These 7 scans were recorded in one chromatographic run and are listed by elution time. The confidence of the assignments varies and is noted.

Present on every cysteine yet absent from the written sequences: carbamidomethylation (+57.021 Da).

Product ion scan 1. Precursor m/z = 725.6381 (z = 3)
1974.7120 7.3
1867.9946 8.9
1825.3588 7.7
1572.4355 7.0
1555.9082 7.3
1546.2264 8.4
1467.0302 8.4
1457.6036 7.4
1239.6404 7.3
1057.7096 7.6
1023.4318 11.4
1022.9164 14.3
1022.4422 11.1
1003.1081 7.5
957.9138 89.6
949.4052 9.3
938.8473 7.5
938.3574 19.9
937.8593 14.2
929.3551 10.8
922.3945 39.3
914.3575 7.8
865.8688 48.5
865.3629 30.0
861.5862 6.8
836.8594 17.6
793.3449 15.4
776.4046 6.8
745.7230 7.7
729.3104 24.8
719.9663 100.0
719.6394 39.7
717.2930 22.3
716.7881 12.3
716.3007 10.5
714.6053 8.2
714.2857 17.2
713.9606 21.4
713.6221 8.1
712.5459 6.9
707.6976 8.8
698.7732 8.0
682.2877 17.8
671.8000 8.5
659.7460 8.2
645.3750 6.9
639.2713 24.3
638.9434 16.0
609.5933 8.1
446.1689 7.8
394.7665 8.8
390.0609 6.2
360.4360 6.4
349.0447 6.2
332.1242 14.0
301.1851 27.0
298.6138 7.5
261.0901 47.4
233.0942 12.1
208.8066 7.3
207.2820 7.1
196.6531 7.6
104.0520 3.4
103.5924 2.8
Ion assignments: 301.1851 -> y3 | 1457.6036 -> y15 | 729.3104 -> y15^2 | 793.3449 -> y16^2 | 836.8594 -> y17^2 | 865.3629 -> y18^2 | 922.3945 -> y19^2 | 957.9138 -> y20^2 | 638.9434 -> y20^3 | 1022.4422 -> y21^2 | 261.0901 -> b2 | 332.1242 -> b3 | 446.1689 -> b4 | 937.8593 -> b19^2 | 949.4052 -> y20-NH3^2 | 929.3551 -> b19-NH3^2 | 233.0942 -> a2 | 719.6394 -> precursor-H2O^3 | 719.9663 -> precursor-NH3^3 | 104.0520 -> Imm-M | 865.8688 -> y18^2 M+1 | 938.3574 -> b19^2 M+1
Possible identities: {"MEANGSQGTSGSANDSQHDPGK": 0.90}
Chemical formula: C83H131N29O38S | Residues whose order the peaks leave open: G8-D19, P20-K22

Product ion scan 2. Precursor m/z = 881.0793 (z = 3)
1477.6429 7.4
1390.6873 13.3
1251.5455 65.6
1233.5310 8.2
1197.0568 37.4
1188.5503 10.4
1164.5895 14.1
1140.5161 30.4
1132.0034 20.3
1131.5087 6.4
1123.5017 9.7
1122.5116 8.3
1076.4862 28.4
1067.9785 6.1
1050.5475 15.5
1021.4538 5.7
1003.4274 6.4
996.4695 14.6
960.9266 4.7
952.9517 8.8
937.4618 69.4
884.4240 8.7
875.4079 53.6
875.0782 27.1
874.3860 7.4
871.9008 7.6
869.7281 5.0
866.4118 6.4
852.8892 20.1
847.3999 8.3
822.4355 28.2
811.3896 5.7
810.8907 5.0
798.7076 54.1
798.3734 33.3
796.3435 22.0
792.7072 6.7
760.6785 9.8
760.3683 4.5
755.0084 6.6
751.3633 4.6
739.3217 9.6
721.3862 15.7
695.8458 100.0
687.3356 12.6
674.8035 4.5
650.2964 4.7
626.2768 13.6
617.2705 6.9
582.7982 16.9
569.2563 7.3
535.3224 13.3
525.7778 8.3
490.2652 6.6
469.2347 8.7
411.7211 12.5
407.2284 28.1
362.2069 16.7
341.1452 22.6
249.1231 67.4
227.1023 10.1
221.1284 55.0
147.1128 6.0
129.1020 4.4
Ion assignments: 147.1128 -> y1 | 407.2284 -> y3 | 535.3224 -> y4 | 721.3862 -> y6 | 822.4355 -> y7 | 411.7211 -> y7^2 | 937.4618 -> y8 | 469.2347 -> y8^2 | 1050.5475 -> y9 | 525.7778 -> y9^2 | 1164.5895 -> y10 | 582.7982 -> y10^2 | 1390.6873 -> y12 | 695.8458 -> y12^2 | 760.3683 -> y13^2 | 810.8907 -> y14^2 | 884.4240 -> y15^2 | 952.9517 -> y16^2 | 996.4695 -> y17^2 | 1076.4862 -> y18^2 | 1140.5161 -> y19^2 | 760.6785 -> y19^3 | 1197.0568 -> y20^2 | 798.3734 -> y20^3 | 847.3999 -> y21^3 | 249.1231 -> b2 | 362.2069 -> b3 | 490.2652 -> b4 | 650.2964 -> b5 | 874.3860 -> b7 | 1021.4538 -> b8 | 1122.5116 -> b9 | 1251.5455 -> b10 | 626.2768 -> b10^2 | 674.8035 -> b11^2 | 1477.6429 -> b12 | 739.3217 -> b12^2 | 796.3435 -> b13^2 | 852.8892 -> b14^2 | 960.9266 -> b16^2 | 129.1020 -> y1-H2O | 687.3356 -> y12-NH3^2 | 751.3633 -> y13-H2O^2 | 1067.9785 -> y18-NH3^2 | 1131.5087 -> y19-H2O^2 | 1132.0034 -> y19-NH3^2 | 1188.5503 -> y20-NH3^2 | 1233.5310 -> b10-H2O | 617.2705 -> b10-H2O^2 | 221.1284 -> a2 | 875.0782 -> precursor-H2O^3 | 875.4079 -> precursor-NH3^3 | 227.1023 -> internal EP | 341.1452 -> internal PEN | 569.2563 -> internal PENID | 798.7076 -> y20^3 M+1 | 811.3896 -> y14^2 M+1
Possible identities: {"TFIQCSHFTEPENIDTGEKPYK": 0.99}
Chemical formula: C117H173N29O39S | Residues whose order the peaks leave open: G17-E18, P20-Y21

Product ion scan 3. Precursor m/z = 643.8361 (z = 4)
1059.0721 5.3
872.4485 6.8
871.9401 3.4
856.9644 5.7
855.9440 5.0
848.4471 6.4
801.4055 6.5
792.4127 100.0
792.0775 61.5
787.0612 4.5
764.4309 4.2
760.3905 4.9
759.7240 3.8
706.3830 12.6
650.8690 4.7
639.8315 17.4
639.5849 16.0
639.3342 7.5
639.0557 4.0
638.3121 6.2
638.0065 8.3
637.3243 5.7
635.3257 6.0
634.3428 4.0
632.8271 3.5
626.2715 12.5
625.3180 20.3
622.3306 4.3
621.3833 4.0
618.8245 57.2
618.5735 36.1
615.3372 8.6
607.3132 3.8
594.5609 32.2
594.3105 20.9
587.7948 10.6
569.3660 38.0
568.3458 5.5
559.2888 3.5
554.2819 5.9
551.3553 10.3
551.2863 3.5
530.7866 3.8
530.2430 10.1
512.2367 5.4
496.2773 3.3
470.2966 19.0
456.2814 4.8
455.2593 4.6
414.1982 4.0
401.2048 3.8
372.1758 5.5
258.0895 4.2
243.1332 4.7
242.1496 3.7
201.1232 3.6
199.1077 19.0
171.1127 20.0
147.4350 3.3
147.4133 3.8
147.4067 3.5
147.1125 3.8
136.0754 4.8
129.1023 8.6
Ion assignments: 621.3833 -> y5 | 856.9644 -> y15^2 | 1059.0721 -> y19^2 | 706.3830 -> y19^3 | 759.7240 -> y20^3 | 792.0775 -> y21^3 | 594.3105 -> y21^4 | 618.5735 -> y22^4 | 199.1077 -> b2 | 848.4471 -> y15-NH3^2 | 171.1127 -> a2 | 639.3342 -> precursor-H2O^4 | 639.5849 -> precursor-NH3^4 | 414.1982 -> internal GDQI | 594.5609 -> y21^4 M+1 | 618.8245 -> y22^4 M+1 | 639.8315 -> precursor-NH3^4 M+1 | 792.4127 -> y21^3 M+1
Possible identities: {"TPPCPVAHGDQIVSQINHPVHLR": 0.60}

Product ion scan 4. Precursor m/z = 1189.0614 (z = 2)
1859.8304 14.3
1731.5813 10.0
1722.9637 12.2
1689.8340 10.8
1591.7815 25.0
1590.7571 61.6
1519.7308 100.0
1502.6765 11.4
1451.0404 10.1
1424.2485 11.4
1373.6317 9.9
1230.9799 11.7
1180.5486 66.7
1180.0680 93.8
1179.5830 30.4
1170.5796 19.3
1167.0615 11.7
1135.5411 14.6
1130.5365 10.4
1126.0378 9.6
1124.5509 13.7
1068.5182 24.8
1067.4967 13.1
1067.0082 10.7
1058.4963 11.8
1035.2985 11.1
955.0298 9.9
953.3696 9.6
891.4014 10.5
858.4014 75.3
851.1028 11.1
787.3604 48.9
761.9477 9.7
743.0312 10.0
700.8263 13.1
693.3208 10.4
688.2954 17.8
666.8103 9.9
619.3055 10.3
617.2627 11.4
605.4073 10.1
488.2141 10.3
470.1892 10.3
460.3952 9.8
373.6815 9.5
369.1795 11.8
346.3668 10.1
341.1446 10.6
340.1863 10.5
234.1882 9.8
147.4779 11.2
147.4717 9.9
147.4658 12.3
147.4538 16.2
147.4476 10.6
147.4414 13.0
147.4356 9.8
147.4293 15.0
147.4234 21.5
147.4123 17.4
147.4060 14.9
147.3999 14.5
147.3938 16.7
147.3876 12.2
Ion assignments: 891.4014 -> y8 | 1519.7308 -> y14 | 1590.7571 -> y15 | 1689.8340 -> y16 | 1067.0082 -> y20^2 | 488.2141 -> b4 | 617.2627 -> b5 | 688.2954 -> b6 | 787.3604 -> b7 | 858.4014 -> b8 | 1373.6317 -> b13 | 1859.8304 -> b17 | 1058.4963 -> y20-NH3^2 | 1180.0680 -> precursor-H2O^2 | 1180.5486 -> precursor-NH3^2 | 341.1446 -> internal PQD | 369.1795 -> internal PSSP | 470.1892 -> internal PQDE
Possible identities: {"FPQDEAVAPSSPFLEEDEGGKK": 0.90}
Chemical formula: C105H157N25O38 | Residues whose order the peaks leave open: F1-P2, Q3-D4, P9-F13, E15-D17, E18-K22

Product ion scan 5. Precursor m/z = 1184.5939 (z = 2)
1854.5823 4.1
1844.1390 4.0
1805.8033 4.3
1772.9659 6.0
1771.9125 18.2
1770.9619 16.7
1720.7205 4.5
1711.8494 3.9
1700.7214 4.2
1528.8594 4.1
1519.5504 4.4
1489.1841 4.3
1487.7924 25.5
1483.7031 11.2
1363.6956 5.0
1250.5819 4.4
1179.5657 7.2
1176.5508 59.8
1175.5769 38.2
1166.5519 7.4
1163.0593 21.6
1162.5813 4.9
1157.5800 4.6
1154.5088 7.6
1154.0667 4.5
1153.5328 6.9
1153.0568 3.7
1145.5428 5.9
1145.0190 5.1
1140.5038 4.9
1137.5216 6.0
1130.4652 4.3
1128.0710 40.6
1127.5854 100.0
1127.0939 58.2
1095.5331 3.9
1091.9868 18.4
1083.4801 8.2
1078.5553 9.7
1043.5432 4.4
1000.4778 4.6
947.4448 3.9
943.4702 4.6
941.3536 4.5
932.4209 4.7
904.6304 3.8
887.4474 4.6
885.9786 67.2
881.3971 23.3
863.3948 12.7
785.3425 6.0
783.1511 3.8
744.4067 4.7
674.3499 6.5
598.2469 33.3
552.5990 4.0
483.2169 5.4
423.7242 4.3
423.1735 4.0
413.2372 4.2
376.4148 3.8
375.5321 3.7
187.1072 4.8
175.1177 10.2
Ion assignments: 175.1177 -> y1 | 1487.7924 -> y13 | 744.4067 -> y13^2 | 1770.9619 -> y16 | 885.9786 -> y16^2 | 1078.5553 -> y21^2 | 1127.0939 -> y22^2 | 483.2169 -> b6 | 598.2469 -> b7 | 881.3971 -> b10 | 863.3948 -> b10-H2O | 1483.7031 -> b16-NH3 | 1175.5769 -> precursor-H2O^2
Possible identities: {"DPAGAADPSVPPNPLTHLSLQDR": 0.90}
Chemical formula: C102H162N30O35 | Residues whose order the peaks leave open: A3-A6, P8-V10, P11-D22

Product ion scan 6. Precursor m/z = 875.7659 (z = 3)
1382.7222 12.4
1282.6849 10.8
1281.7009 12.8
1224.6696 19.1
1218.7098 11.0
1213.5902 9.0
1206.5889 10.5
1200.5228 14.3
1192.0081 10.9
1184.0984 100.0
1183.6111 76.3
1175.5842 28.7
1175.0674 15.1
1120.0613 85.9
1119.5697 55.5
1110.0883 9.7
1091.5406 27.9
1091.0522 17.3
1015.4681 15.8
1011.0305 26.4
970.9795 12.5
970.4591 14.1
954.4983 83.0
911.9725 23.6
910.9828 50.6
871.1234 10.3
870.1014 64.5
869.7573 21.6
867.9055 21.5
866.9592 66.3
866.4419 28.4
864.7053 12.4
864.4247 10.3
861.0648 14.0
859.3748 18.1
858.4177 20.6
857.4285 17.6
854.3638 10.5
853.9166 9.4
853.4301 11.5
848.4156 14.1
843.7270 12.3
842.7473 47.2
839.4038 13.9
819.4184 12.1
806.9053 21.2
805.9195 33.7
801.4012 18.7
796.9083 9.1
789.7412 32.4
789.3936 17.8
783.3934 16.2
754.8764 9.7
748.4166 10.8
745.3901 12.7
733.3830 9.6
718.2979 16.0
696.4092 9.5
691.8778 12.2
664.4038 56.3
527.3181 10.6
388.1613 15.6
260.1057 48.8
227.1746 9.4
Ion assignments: 805.9195 -> y13^2 | 910.9828 -> y15^2 | 954.4983 -> y16^2 | 1011.0305 -> y17^2 | 1091.0522 -> y18^2 | 1119.5697 -> y19^2 | 1183.6111 -> y20^2 | 789.3936 -> y20^3 | 842.7473 -> y21^3 | 260.1057 -> b2 | 388.1613 -> b3 | 718.2979 -> b6 | 1015.4681 -> b9 | 796.9083 -> y13-H2O^2 | 1175.0674 -> y20-NH3^2 | 869.7573 -> precursor-H2O^3 | 870.1014 -> precursor-NH3^3
Possible identities: {"VCQGCISPLPSHYSYELQFLVK": 0.90}
Chemical formula: C119H181N29O34S2 | Residues whose order the peaks leave open: P8-L9, P10-K22

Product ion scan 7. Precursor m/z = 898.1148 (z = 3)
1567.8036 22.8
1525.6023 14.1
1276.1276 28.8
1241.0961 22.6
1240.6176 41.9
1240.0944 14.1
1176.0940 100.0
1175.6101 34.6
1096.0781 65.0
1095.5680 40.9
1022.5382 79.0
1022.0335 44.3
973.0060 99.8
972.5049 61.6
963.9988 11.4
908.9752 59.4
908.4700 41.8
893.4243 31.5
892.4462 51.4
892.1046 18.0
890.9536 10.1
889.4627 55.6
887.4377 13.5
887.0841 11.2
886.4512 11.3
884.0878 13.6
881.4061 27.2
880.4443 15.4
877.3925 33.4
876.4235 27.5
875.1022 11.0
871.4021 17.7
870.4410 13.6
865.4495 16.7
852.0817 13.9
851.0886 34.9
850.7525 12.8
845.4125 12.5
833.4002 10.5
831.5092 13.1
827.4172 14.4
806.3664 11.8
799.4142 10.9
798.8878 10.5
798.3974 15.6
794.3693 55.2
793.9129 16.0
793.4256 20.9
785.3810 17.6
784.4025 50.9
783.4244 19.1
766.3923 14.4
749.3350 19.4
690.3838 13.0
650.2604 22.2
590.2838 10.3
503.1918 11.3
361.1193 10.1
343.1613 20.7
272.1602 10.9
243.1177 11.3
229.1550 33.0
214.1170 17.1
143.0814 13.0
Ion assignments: 831.5092 -> y7 | 690.3838 -> y11^2 | 783.4244 -> y12^2 | 908.4700 -> y14^2 | 972.5049 -> y15^2 | 1022.0335 -> y16^2 | 1095.5680 -> y17^2 | 1175.6101 -> y18^2 | 1240.0944 -> y19^2 | 850.7525 -> y20^3 | 143.0814 -> b2 | 214.1170 -> b3 | 343.1613 -> b4 | 503.1918 -> b5 | 650.2604 -> b6 | 749.3350 -> b7 | 877.3925 -> b8 | 963.9988 -> y15-NH3^2 | 892.1046 -> precursor-H2O^3 | 892.4462 -> precursor-NH3^3 | 361.1193 -> internal AEC | 851.0886 -> y20^3 M+1 | 908.9752 -> y14^2 M+1 | 973.0060 -> y15^2 M+1 | 1022.5382 -> y16^2 M+1 | 1096.0781 -> y17^2 M+1
Possible identities: {"AAAECFVQSYWEQYKFPVVITR": 0.90}
Chemical formula: C126H182N30O34S | Residues whose order the peaks leave open: S9-Y10, E12-K15, F16-R22

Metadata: Experimental condition: run type: standard. Ion dissociation was performed by HCD. Sample: chemically synthesised peptides.